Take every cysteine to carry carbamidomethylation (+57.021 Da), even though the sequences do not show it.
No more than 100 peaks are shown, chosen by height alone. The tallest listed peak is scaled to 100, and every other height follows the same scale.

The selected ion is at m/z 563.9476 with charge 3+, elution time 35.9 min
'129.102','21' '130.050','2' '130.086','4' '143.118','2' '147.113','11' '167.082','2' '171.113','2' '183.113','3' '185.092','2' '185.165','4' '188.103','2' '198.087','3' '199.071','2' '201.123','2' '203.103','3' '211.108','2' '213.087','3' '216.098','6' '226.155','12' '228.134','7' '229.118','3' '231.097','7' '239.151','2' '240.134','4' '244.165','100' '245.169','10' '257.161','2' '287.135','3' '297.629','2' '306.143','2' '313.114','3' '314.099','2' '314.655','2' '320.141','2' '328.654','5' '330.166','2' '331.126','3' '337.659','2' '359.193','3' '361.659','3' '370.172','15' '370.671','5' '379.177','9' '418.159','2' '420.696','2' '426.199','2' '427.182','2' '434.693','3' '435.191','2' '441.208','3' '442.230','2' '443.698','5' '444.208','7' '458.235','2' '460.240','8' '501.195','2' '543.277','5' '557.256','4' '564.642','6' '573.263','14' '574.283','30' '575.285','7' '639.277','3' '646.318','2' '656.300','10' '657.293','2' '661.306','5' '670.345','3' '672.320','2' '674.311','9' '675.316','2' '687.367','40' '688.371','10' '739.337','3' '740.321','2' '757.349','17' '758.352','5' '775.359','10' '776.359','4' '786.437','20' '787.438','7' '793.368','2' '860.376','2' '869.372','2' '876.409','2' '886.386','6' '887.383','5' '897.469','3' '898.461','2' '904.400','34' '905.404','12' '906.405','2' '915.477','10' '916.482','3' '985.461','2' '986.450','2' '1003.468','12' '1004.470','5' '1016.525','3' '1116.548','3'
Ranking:
1. KQSNDTTEVLNTDPK (prob. 0.99)
Mods: none | Elemental formula: C69H116N20O29 | Monoisotopic mass: 1688.8217 Da | Matched intensity: 85% | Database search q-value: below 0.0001 | Protein: Remodeling and spacing factor 1-like (LOC113497447, A0A7E5VXF6) | Location: 515-529 | Taxon: Trichoplusia ni | Neutral mass: 1688.821 Da
Ions assigned:
244.165  y2
687.367  y6
904.400  b8
574.283  y5
129.102  y1-H2O
786.437  y7
757.349  b7-H2O
573.263  b5
226.155  y2-H2O
1003.468  b9
905.404  b8 M+1
147.113  y1
688.371  y6 M+1
775.359  b7
915.477  y8
656.300  b6-H2O
245.169  y2 M+1
674.311  b6
379.177  b7-H2O 2+
460.240  y4
575.285  y5 M+1
228.134  int(LN)
231.097  int(TE)
787.438  y7 M+1
444.208  int(LNTD)
216.098  int(QS)
886.386  b8-H2O
887.383  b8-H2O M+1
443.698  b8-H2O 2+
1004.470  b9 M+1
328.654  b6-H2O 2+
758.352  b7-H2O M+1
557.256  y5-NH3
240.134  b2-NH3
776.359  b7 M+1
130.086  y1-NH3
916.482  y8 M+1
331.126  int(NDT)
1016.525  y9
359.193  y3
203.103  int(TT)
287.135  b5 2+
670.345  y6-NH3
229.118  int(EV)
198.087  int(QS-H2O)
313.114  int(NDT-H2O)
441.208  b4-NH3
897.469  y8-H2O
213.087  int(DP)
1116.548  b10
201.123  int(EV-CO)
986.450  b9-NH3
239.151  b2-H2O
185.092  int(DP-CO)
211.108  int(EV-H2O)
257.161  b2
458.235  b4
675.316  b6 M+1
985.461  b9-H2O
188.103  int(QS-CO)
876.409  a8
646.318  a6
418.159  int(SNDT)
906.405  b8 M+2
337.659  b6 2+
442.230  y4-H2O
330.166  int(TEV)

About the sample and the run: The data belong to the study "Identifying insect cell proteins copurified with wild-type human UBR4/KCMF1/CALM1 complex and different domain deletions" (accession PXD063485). The sample comes from Trichoplusia ni. The sample: strain: High Five cells; material: purified recombinant human UBR4/KCMF1/CALM1 complex with copurified insect proteins; extract: HisTrap affinity and size-exclusion purification. Digestion: trypsin. For these measurements the instrument was Orbitrap Exploris 480 and fragmentation was done by HCD.